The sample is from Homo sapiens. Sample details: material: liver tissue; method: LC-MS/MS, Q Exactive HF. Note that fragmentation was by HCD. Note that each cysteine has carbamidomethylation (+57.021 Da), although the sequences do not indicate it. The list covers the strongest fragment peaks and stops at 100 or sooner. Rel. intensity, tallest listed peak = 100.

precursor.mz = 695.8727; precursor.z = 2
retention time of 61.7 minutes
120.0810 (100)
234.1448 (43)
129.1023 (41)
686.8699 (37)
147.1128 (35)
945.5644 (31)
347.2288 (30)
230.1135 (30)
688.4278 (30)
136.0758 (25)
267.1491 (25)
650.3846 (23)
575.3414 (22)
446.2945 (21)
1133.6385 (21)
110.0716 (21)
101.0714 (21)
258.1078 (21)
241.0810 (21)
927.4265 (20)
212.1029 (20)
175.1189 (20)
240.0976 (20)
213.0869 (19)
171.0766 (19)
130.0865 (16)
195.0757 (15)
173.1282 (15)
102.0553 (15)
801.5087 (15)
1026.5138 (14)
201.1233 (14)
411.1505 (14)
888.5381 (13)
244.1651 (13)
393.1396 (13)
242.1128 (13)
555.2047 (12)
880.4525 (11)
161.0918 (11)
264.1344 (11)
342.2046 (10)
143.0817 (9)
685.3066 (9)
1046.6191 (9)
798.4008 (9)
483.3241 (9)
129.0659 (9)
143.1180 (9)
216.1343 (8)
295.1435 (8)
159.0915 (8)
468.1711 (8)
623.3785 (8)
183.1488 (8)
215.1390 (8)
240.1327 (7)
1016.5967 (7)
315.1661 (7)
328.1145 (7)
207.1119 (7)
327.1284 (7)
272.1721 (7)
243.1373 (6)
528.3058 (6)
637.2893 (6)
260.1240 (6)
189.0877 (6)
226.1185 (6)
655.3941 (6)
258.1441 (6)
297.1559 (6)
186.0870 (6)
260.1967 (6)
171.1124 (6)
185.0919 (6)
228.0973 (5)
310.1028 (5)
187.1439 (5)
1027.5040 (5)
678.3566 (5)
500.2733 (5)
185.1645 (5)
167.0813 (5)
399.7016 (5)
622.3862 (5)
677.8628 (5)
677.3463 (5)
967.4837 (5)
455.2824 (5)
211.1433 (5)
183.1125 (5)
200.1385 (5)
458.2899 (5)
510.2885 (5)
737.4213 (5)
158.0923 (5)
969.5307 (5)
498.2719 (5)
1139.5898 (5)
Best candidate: QESTGSIIEVLSK (confidence 0.99)
PTMs: none | Formula: C59H103N15O23 | Error: -3.1 ppm | Bonds covered: 11 of 12 | Source protein: Peroxisomal multifunctional enzyme type 2 (HSD17B4, P51659) | Protein positions: 289-301 | Organism: Homo sapiens | Precursor neutral mass: 1389.731 Da | Residues the ladder does not order: Q1-E2
Peak labels: 147.1128 is y1 | 234.1448 is y2 | 347.2288 is y3 | 446.2945 is y4 | 575.3414 is y5 | 688.4278 is y6 | 801.5087 is y7 | 888.5381 is y8 | 945.5644 is y9 | 1046.6191 is y10 | 1133.6385 is y11 | 258.1078 is b2 | 129.1023 is y1-H2O | 130.0865 is y1-NH3 | 216.1343 is y2-H2O | 240.0976 is b2-H2O | 241.0810 is b2-NH3 | 327.1284 is b3-H2O | 328.1145 is b3-NH3 | 685.3066 is b7-H2O | 798.4008 is b8-H2O | 927.4265 is b9-H2O | 1026.5138 is b10-H2O | 1027.5040 is b10-NH3 | 1139.5898 is b11-H2O | 101.0714 is a1 | 230.1135 is a2 | 686.8699 is precursor-H2O++ | 240.1327 is internal GSI-H2O | 258.1441 is internal GSI | 342.2046 is internal IEV | 102.0553 is immonium E